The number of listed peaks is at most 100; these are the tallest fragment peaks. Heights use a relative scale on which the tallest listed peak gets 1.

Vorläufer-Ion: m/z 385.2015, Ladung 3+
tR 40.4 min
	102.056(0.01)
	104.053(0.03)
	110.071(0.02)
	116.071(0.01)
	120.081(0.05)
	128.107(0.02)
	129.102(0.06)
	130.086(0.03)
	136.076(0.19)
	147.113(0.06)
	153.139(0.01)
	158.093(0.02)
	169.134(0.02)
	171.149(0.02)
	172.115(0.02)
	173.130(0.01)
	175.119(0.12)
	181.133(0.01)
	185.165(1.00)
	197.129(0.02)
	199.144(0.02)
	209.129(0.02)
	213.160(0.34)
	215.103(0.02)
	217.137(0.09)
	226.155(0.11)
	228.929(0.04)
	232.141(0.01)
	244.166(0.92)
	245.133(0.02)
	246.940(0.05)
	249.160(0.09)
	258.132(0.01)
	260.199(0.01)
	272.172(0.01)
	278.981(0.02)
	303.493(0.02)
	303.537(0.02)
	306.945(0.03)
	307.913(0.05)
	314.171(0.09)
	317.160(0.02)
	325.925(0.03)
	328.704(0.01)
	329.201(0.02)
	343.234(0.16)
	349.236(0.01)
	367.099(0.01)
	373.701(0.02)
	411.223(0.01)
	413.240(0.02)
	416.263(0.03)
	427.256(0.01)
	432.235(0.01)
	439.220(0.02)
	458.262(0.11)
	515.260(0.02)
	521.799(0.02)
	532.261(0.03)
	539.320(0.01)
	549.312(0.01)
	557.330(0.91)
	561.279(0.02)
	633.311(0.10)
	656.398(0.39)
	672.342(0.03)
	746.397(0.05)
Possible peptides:
* YIMLTGHYR | 90%
Elemental formula: C53H80N14O13S
Calculated mass: 1152.5750 Da
Error: +6.6 ppm
Share of listed intensity explained: 12%
Cleavages seen: 5 of 8
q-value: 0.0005
Identified fragments:
- immonium M, 104.053
- immonium H, 110.071
- immonium Y, 136.076
- y1-NH3+, 158.093
- y1+, 175.119
- a2+, 249.160
- y5++, 317.160
- y6++, 373.701
- y7++, 439.220
- y4+, 532.261
- y5+, 633.311
- y6+, 746.397

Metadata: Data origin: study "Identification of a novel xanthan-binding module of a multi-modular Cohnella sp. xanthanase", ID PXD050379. Sample species: Cohnella sp. The proteins underwent trypsin digestion. For these measurements the instrument was Q Exactive HF and fragmentation was done by HCD.